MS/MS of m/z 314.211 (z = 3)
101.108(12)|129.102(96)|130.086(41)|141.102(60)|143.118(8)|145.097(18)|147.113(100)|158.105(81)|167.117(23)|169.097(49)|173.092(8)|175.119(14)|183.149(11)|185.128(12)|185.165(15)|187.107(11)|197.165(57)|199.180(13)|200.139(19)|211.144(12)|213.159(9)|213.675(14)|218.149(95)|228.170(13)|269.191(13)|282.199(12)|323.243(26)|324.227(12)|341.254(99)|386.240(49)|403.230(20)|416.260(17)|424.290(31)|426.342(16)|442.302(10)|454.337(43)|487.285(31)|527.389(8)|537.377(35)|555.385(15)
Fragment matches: a1 = 101.108, y1-H2O = 129.102, y1-NH3 = 130.086, internal AP-CO = 141.102, internal TA-CO = 145.097, y1 = 147.113, y3²⁺ = 158.105, internal AP = 169.097, internal TA = 173.092, internal VI-CO = 185.165, y2-H2O = 200.139, b2-NH3 = 211.144, internal VI = 213.159, y2 = 218.149, b2 = 228.170, b5-H2O²⁺ = 269.191, b3-H2O = 323.243, b3-NH3 = 324.227, b3 = 341.254, y4 = 386.240, a4 = 426.342, b4 = 454.337, y5 = 487.285, a5 = 527.389, b5-H2O = 537.377, b5 = 555.385
Putative peptide: KVIITAPAK - 99%
Monoisotopic mass: 939.6117 Da; Explained intensity: 79%; Bond coverage: 7 of 8; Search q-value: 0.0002; Protein's organism: Marchantia polymorpha; Neutral mass: 939.611 Da; Stretches of unproven order: K1-V2

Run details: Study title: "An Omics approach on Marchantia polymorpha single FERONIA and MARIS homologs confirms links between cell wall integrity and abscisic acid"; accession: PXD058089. Sample origin: Marchantia polymorpha. Recorded for this sample: run type: fraction series; material: thallus with rhizoids; pooled conditions: Tak-1, Tak-2, Mpfer-1, Mpmri-1; extract: strong cation exchange fractionation; fraction: SCX fraction 8. Digestion was done with trypsin. Spectra were acquired by HCD fragmentation; the instrument was Q Exactive Plus.